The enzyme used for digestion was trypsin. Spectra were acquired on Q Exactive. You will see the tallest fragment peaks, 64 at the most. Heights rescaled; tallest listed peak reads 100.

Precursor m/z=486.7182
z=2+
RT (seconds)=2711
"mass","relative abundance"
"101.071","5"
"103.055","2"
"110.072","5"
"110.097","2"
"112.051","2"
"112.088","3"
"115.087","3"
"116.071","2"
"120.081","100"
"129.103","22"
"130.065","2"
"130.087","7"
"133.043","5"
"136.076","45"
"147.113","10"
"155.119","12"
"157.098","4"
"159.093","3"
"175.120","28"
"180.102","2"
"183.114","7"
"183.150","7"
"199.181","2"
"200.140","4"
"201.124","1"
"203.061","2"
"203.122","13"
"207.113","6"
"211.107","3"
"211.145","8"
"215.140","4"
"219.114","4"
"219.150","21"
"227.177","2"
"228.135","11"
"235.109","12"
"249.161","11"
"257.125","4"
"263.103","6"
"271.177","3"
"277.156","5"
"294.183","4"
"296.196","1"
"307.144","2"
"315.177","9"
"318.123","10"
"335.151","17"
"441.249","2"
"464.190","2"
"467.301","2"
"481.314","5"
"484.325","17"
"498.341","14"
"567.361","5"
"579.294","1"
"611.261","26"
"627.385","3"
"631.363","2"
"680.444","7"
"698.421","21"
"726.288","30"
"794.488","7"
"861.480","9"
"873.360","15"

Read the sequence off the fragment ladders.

The neutral mass is 971.422 Da for the 2+ precursor at m/z 486.7182.

y fragments, read from the C-terminus, starting with one water and one proton (19.018):
y1 175.120: +156.102 = R
y2 335.151: +160.031 = C(+57.02)
y3 464.190: +129.039 = E
y4 611.261: +147.071 = F
y5 726.288: +115.027 = D
y6 873.360: +147.072 = F
End of the y ladder to MH+: 99.07 = V

Peptide match VFDFEC[Carbamidomethyl]R; calc. mass 971.417 Da.

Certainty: 0.99
Ions assigned: [(120.081, "Imm-F"), (726.288, "y5"), (175.120, "y1"), (611.261, "y4"), (219.150, "a2"), (335.151, "y2"), (873.360, "y6"), (235.109, "internal FD-28"), (318.123, "y2-17"), (263.103, "internal FD"), (133.043, "Imm-C(cam)"), (112.088, "Imm-R-17"), (464.190, "y3")]